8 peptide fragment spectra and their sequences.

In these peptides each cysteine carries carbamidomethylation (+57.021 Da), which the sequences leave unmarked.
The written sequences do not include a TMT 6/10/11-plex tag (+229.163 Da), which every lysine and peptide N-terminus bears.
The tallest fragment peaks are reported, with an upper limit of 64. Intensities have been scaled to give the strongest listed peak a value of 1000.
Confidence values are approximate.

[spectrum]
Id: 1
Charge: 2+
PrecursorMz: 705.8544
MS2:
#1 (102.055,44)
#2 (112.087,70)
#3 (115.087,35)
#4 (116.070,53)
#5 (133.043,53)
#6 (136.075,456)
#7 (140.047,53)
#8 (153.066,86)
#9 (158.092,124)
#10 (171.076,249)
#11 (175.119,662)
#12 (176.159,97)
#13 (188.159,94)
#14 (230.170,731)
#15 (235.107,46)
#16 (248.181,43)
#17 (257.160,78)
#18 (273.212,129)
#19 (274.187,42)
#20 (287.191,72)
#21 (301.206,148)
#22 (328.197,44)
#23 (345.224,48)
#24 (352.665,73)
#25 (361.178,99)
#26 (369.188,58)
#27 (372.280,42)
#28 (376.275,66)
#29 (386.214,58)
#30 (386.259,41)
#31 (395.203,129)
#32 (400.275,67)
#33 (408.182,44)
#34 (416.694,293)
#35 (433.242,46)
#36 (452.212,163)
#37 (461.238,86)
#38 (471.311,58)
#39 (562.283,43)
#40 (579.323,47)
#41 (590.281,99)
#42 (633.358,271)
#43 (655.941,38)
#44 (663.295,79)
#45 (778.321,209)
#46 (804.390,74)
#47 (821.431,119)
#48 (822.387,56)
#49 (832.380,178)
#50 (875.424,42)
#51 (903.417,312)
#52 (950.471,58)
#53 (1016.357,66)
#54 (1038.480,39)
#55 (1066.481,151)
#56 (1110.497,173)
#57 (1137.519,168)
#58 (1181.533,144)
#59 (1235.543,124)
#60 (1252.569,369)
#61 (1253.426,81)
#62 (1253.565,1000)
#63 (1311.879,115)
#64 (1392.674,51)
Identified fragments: {"y1+": 175.119, "y2+": 274.187, "y3+": 345.224, "y5+": 579.323, "y7+": 821.431, "y8+": 950.471, "y9+": 1110.497, "b1+": 301.206, "b2+": 461.238, "b3+": 590.281, "b5+": 832.380, "b6+": 903.417, "b7+": 1066.481, "b8+": 1137.519, "y1-NH3+": 158.092, "y2-NH3+": 257.160, "y3-NH3+": 328.197, "a1+": 273.212, "a2+": 433.242, "a3+": 562.283, "a5+": 804.390, "a6+": 875.424, "a7+": 1038.480, "immonium E": 102.055, "immonium R-NH3": 112.087, "immonium C(cam)": 133.043, "immonium Y": 136.075, "whole tag": 230.170}
Call: ACENQAYAVR
Match confidence: 99%
Mods: only the fixed ones
Precursor error: +1.3 ppm
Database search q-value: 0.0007
Stretches of unproven order: N4-Q5

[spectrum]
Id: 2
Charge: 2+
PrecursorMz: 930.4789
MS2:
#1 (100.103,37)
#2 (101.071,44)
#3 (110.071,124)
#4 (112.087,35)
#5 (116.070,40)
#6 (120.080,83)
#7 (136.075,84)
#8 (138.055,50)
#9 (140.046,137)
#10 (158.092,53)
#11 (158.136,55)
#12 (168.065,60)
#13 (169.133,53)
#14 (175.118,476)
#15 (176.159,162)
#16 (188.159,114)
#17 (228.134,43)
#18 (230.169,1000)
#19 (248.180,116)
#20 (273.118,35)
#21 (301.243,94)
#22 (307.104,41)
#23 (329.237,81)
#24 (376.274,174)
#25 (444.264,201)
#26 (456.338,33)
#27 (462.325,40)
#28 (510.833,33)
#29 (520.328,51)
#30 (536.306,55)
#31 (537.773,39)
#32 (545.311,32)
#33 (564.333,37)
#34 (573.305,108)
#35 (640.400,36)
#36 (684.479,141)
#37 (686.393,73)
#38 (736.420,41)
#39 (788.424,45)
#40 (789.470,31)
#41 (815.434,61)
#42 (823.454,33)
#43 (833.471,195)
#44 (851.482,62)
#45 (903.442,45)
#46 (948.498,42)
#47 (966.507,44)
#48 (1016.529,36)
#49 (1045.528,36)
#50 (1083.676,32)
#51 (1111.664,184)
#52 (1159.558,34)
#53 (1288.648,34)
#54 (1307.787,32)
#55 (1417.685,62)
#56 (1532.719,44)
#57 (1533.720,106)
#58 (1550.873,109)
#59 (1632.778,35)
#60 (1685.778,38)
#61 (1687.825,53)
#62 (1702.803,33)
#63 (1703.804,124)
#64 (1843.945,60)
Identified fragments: {"y1+": 175.118, "y7+": 788.424, "y9+": 1045.528, "b1+": 329.237, "b2+": 444.264, "b3+": 573.305, "b4+": 686.393, "b5+": 815.434, "b8+": 1159.558, "y1-NH3+": 158.092, "y2-NH3+": 273.118, "a1+": 301.243, "a3+": 545.311, "immonium Q": 101.071, "immonium R-NH3": 112.087, "whole tag": 230.169}
Call: VDELEQESLNLADR
Match confidence: 99%
Mods: only the fixed ones
Precursor error: -2.3 ppm
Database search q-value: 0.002
Stretches of unproven order: Q6-E7, L9-D13

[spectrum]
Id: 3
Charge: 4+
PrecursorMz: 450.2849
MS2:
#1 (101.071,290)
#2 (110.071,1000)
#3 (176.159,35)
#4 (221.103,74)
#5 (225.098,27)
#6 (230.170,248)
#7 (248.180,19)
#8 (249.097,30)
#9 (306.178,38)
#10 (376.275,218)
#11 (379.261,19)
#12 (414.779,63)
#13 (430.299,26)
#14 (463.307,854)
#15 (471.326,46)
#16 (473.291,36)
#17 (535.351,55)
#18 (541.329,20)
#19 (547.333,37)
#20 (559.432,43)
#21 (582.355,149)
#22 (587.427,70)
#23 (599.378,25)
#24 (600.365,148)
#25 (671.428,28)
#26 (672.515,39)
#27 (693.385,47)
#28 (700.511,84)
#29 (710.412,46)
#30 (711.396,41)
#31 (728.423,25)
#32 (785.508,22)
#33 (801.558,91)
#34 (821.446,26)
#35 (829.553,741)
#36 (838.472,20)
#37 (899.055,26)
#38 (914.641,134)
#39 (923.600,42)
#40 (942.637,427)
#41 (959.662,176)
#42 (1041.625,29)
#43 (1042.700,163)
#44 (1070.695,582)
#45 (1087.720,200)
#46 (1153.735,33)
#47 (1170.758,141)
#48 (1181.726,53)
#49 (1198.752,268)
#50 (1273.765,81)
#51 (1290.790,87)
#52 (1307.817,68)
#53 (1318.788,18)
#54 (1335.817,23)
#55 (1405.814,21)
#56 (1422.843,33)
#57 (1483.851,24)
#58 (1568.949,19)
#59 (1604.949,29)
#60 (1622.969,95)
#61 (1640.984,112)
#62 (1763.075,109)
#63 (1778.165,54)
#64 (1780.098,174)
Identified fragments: {"y1+": 376.275, "y2+": 463.307, "y3+": 600.365, "y4+": 728.423, "b1+": 587.427, "b2+": 700.511, "b3+": 829.553, "b4+": 942.637, "b5+": 1070.695, "b6+": 1198.752, "b7+": 1335.817, "b8+": 1422.843, "y3-H2O+": 582.355, "y4-H2O+": 710.412, "y4-NH3+": 711.396, "y5-H2O+": 838.472, "b6-NH3+": 1181.726, "b7-NH3+": 1318.788, "b8-NH3+": 1405.814, "a1+": 559.432, "a2+": 672.515, "a3+": 801.558, "a4+": 914.641, "a5+": 1042.700, "a6+": 1170.758, "a7+": 1307.817, "internal-HS": 225.098, "immonium Q": 101.071, "immonium H": 110.071, "whole tag": 230.170}
Call: KIEIQQHSK
Match confidence: 99%
Mods: only the fixed ones
Precursor error: +1.3 ppm
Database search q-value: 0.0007
Stretches of unproven order: none

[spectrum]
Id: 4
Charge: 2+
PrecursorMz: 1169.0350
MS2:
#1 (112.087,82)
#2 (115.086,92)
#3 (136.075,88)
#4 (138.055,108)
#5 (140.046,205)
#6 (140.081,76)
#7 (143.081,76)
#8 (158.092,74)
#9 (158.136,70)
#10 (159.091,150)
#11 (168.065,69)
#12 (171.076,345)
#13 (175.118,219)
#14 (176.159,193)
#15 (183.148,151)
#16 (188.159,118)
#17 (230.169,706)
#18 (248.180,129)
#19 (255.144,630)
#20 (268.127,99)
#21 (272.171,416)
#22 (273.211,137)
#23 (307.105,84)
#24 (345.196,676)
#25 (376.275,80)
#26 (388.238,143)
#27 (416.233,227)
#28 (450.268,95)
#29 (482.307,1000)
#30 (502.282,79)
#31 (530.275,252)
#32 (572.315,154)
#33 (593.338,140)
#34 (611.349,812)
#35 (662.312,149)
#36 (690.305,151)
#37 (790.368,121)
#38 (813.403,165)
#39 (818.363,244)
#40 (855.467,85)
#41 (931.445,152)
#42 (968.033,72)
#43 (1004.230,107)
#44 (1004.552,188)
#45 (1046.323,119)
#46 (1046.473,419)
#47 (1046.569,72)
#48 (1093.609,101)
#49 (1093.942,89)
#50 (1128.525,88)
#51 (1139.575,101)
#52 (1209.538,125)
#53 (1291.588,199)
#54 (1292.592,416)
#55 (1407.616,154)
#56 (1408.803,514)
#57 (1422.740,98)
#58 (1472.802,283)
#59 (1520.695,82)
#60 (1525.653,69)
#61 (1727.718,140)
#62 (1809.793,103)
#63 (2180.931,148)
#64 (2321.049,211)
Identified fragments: {"y1+": 175.118, "y2+": 272.171, "y4+": 482.307, "y5+": 611.349, "y7+": 813.403, "y9+": 1128.525, "y10+": 1291.588, "b1+": 345.196, "b2+": 416.233, "b3+": 530.275, "b4+": 690.305, "b5+": 818.363, "b6+": 931.445, "b7+": 1046.473, "b8+": 1209.538, "y1-NH3+": 158.092, "y2-NH3+": 255.144, "y5-H2O+": 593.338, "a2+": 388.238, "a3+": 502.282, "a4+": 662.312, "a5+": 790.368, "immonium R-NH3": 112.087, "immonium Y": 136.075, "immonium W": 159.091, "whole tag": 230.169}
Call: DANCQLDYWESDEPIPR
Match confidence: 99%
Mods: only the fixed ones
Precursor error: -1.2 ppm
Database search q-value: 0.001
Stretches of unproven order: W9-E10, S11-D12, P14-I15

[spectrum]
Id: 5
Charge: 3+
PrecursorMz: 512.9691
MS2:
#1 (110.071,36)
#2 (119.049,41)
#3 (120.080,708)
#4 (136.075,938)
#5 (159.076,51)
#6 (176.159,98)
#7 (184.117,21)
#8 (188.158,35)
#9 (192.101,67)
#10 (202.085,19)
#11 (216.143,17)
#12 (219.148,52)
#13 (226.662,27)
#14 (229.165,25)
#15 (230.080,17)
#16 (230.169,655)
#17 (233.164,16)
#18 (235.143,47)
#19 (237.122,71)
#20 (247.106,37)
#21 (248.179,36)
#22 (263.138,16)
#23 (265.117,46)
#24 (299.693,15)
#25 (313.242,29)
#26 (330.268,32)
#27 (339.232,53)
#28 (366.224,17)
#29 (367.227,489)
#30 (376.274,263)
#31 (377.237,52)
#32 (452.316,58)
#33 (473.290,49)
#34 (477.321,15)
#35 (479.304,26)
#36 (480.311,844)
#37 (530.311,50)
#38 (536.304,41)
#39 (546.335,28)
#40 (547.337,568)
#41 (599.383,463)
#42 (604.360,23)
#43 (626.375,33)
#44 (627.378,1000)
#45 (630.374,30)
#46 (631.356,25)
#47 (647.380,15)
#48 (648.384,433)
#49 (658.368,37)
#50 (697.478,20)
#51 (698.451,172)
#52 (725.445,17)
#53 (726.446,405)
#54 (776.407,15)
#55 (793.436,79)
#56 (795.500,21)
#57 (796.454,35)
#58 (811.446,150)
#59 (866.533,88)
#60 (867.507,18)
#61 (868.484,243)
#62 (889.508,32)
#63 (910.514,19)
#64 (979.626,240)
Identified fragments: {"y1+": 376.274, "y3+": 547.337, "y4+": 648.384, "y5+": 811.446, "y6+": 910.514, "b1+": 367.227, "b1++": 184.117, "b2+": 480.311, "b3+": 627.378, "b4+": 726.446, "b5+": 889.508, "y2-NH3+": 473.290, "y3-NH3+": 530.311, "y4-H2O+": 630.374, "y4-NH3+": 631.356, "y5-H2O+": 793.436, "a1+": 339.232, "a2+": 452.316, "a3+": 599.383, "a4+": 698.451, "internal-TG": 159.076, "internal-VY-CO": 235.143, "internal-YT-CO": 237.122, "internal-YT-H2O": 247.106, "internal-VY": 263.138, "internal-YT": 265.117, "immonium H": 110.071, "immonium F": 120.080, "immonium Y": 136.075, "whole tag": 230.169}
Call: HLFVYTGNK
Match confidence: 99%
Mods: only the fixed ones
Precursor error: -0.7 ppm
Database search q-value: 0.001
Stretches of unproven order: G7-N8

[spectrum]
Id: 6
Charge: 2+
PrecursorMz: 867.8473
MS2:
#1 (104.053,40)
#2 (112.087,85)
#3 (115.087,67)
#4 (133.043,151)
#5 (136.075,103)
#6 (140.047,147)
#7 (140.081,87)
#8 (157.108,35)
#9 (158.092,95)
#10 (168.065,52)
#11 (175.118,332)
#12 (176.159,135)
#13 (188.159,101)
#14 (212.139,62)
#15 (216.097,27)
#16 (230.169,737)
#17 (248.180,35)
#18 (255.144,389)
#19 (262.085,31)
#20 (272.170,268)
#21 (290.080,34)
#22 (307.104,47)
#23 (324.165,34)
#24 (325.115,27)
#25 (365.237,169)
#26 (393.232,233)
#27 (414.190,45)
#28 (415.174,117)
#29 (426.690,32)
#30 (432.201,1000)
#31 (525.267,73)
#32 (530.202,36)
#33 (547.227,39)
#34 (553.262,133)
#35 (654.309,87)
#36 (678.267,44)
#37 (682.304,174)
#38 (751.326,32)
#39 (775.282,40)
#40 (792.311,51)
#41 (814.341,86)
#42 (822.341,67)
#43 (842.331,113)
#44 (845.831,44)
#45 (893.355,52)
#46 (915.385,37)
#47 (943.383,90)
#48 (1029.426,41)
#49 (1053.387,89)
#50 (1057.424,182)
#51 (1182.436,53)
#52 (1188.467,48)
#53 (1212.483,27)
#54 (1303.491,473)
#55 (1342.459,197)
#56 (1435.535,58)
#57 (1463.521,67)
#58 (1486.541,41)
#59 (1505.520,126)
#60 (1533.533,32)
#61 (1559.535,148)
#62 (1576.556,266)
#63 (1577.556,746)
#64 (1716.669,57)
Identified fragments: {"y1+": 175.118, "y2+": 272.170, "y3+": 432.201, "y4+": 547.227, "y5+": 678.267, "y6+": 792.311, "y7+": 893.355, "y8+": 1053.387, "y9+": 1182.436, "y10+": 1342.459, "b1+": 393.232, "b2+": 553.262, "b3+": 682.304, "b4+": 842.331, "b5+": 943.383, "b6+": 1057.424, "b7+": 1188.467, "b8+": 1303.491, "b9+": 1463.521, "y1-H2O+": 157.108, "y1-NH3+": 158.092, "y2-NH3+": 255.144, "y3-H2O+": 414.190, "y3-NH3+": 415.174, "y4-NH3+": 530.202, "y6-NH3+": 775.282, "a1+": 365.237, "a2+": 525.267, "a3+": 654.309, "a4+": 814.341, "a5+": 915.385, "a6+": 1029.426, "a9+": 1435.535, "internal-TN": 216.097, "internal-CT": 262.085, "internal-CE": 290.080, "immonium M": 104.053, "immonium R-NH3": 112.087, "immonium C(cam)": 133.043, "immonium Y": 136.075, "whole tag": 230.169}
Call: YCECTNMDCPR
Match confidence: 99%
Mods: only the fixed ones
Precursor error: -1.9 ppm
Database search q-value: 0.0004
Stretches of unproven order: none

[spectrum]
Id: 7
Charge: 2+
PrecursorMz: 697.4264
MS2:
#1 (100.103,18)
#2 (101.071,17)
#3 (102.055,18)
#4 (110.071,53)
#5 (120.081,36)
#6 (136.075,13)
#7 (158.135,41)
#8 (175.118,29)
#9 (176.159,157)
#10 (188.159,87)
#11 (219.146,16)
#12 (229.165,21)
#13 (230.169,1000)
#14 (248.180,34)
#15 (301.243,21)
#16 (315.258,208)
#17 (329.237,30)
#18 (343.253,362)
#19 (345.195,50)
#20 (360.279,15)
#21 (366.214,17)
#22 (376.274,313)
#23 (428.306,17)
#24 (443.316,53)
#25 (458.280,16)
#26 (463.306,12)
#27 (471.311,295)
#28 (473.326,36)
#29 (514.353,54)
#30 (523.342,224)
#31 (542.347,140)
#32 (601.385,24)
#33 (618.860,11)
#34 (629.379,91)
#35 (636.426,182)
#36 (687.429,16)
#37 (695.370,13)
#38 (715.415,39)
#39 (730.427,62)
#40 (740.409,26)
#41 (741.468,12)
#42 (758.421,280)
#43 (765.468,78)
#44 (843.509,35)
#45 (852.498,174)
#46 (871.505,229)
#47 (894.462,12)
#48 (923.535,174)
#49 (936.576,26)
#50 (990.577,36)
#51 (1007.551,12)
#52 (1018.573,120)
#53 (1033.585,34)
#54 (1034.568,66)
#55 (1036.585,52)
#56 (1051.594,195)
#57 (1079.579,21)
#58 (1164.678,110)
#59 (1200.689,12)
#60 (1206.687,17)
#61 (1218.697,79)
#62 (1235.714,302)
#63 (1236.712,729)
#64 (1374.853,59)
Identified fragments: {"y1+": 376.274, "y2+": 523.342, "y3+": 636.426, "y4+": 765.468, "y5+": 852.498, "y6+": 923.535, "y7+": 1051.594, "b1+": 343.253, "b2+": 471.311, "b3+": 542.347, "b4+": 629.379, "b5+": 758.421, "b6+": 871.505, "b7+": 1018.573, "y7-H2O+": 1033.585, "y7-NH3+": 1034.568, "b5-H2O+": 740.409, "a1+": 315.258, "a2+": 443.316, "a3+": 514.353, "a4+": 601.385, "a5+": 730.427, "a6+": 843.509, "a7+": 990.577, "immonium Q": 101.071, "immonium E": 102.055, "immonium F": 120.081, "whole tag": 230.169}
Call: LQASELFK
Match confidence: 99%
Mods: only the fixed ones
Precursor error: +0.0 ppm
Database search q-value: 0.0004
Stretches of unproven order: none

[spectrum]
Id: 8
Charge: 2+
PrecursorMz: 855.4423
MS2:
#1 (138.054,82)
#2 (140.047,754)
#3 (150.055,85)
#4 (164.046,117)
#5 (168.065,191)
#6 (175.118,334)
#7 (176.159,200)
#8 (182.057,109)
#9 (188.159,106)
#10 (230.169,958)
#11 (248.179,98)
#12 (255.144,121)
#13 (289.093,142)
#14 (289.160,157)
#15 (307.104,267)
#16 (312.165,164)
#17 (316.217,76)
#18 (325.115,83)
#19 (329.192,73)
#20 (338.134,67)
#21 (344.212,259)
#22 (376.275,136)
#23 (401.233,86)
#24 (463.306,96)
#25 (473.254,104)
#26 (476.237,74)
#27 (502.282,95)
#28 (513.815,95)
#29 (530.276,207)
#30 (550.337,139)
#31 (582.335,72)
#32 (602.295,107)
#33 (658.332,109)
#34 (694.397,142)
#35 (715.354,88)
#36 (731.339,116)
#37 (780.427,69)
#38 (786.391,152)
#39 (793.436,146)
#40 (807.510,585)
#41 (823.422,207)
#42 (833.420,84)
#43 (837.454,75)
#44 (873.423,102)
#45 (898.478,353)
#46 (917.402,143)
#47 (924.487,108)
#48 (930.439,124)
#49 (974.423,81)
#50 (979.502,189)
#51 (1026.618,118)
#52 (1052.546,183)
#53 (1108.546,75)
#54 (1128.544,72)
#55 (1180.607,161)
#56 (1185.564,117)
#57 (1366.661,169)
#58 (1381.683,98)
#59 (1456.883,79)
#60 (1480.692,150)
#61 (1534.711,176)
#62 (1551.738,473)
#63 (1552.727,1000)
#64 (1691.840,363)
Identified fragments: {"y1+": 175.118, "y3+": 329.192, "y6+": 582.335, "y8+": 780.427, "y9+": 837.454, "y10+": 924.487, "y12+": 1052.546, "y13+": 1180.607, "y15+": 1366.661, "b1+": 344.212, "b2+": 401.233, "b3+": 530.276, "b4+": 658.332, "b5+": 715.354, "b6+": 786.391, "b7+": 873.423, "b8+": 930.439, "b10+": 1128.544, "b11+": 1185.564, "b13+": 1381.683, "y2-NH3+": 255.144, "y3-NH3+": 312.165, "a1+": 316.217, "a3+": 502.282, "whole tag": 230.169}
Call: NGEQGASGPTGPVGPR
Match confidence: 99%
Mods: only the fixed ones
Precursor error: +0.3 ppm
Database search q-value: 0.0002
Stretches of unproven order: P9-T10, P12-V13, G14-P15

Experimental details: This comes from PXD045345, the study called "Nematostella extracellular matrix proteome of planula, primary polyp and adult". Sample organism: Nematostella vectensis. The proteins were cleaved with trypsin. Recorded on Q Exactive.